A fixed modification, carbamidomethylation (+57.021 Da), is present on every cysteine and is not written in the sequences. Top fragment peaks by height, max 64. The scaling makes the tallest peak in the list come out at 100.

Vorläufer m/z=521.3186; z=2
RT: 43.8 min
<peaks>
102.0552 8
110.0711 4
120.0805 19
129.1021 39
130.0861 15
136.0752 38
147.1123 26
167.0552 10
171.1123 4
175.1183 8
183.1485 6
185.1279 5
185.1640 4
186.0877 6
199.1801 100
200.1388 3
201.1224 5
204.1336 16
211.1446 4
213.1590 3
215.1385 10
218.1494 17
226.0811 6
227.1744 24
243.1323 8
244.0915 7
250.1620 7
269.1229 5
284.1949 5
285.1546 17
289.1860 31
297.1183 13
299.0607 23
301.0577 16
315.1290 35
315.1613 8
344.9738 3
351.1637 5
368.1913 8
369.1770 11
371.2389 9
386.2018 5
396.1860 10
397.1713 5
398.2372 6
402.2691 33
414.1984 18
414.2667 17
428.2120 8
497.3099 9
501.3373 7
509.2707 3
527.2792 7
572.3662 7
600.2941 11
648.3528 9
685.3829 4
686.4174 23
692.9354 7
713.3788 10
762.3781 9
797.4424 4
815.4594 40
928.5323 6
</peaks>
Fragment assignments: 147.1123 is y1, 218.1494 is y2, 289.1860 is y3, 402.2691 is y4, 501.3373 is y5, 686.4174 is y7, 815.4594 is y8, 227.1744 is b2, 129.1021 is y1-H2O, 130.0861 is y1-NH3, 200.1388 is y2-H2O, 201.1224 is y2-NH3, 797.4424 is y8-H2O, 199.1801 is a2, 284.1949 is int. AVI, 285.1546 is int. NAV, 297.1183 is int. ENA-H2O, 315.1290 is int. ENA, 398.2372 is int. NAVI, 414.1984 is int. ENAV, 428.2120 is int. LENA, 102.0552 is immonium E
Plausible peptides:
1. LLENAVIAAK | 99%
Molecular formula: C47H84N12O14
Calculated monoisotopic mass: 1040.6230 Da
Error: -0.3 ppm
Matched intensity: 56%
Neutral mass: 1040.623 Da

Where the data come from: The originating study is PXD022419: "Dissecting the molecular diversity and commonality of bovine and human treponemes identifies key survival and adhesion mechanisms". Sample details: material: cell pellet. The enzyme used for digestion was trypsin. The experiment used Q Exactive as its mass spectrometer.